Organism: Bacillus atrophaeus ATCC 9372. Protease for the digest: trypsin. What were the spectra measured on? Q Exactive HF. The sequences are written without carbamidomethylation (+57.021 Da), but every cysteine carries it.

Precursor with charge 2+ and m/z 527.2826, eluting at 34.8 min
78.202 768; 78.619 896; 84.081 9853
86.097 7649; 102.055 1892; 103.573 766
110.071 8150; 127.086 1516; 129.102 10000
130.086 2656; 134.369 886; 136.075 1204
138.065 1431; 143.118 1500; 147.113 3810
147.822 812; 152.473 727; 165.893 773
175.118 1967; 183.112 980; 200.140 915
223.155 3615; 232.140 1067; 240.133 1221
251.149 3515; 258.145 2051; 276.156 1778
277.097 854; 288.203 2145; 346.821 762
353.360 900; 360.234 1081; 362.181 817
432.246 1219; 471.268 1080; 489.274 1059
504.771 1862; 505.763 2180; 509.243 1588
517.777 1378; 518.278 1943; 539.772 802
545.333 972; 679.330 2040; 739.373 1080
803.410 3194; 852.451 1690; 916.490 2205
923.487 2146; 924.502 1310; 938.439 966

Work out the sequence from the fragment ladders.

Neutral mass 1052.551 Da (precursor m/z 527.2826, 2+).

y series, C-terminal residue first, counted from water plus a proton (19.018):
y1 147.113: +128.095 = K
y2 276.156: +129.043 = E
y ion 432.246: +156.090 = a gap (could be R, or G + V, in either order)
y ion 545.333: +113.087 = L/I
y ion 803.410: +258.077 = a gap consistent with E + E
y ion 916.490: +113.080 = L/I
From: last y ion; to: whole peptide (MH+); difference: 137.07 = H

We read the b series from the N-terminus, starting from a proton (1.007):
b2 251.149: +250.142 = a gap (could be H + L/I, in either order)
b4 509.243: +258.094 = a gap consistent with E + E
b6 679.330: +170.087 = a gap (could be A + V, or G + L/I, in either order)
Delta (MH+ - H2O - last b): 356.22 = a stretch of undetermined residues

Given the precursor mass, the b ion at 679.330 and the y ion at 432.246 break bonds that are 57.01 apart: G
Given the precursor mass, the b ion at 679.330 and the y ion at 276.156 break bonds that are 99.08 apart: V

These steps get as far as HL(258.094 Da)LGVEK, leaving the gaps open. Any L could be I.

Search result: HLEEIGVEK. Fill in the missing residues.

Gap 258.094 -> EE (258.085)
Its calculated mass is 1052.550 Da, and the precursor gives 1052.551.

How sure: confident
Ions assigned:
84.081 immonium K-17
86.097 immonium L/I
102.055 immonium E
110.071 immonium H
129.102 y1-18
130.086 y1-17
147.113 y1
223.155 a2
251.149 b2
258.145 y2-18
276.156 y2
362.181 b3-18
432.246 y4
509.243 b4
518.278 p-18^2
545.333 y5
679.330 b6
803.410 y7
916.490 y8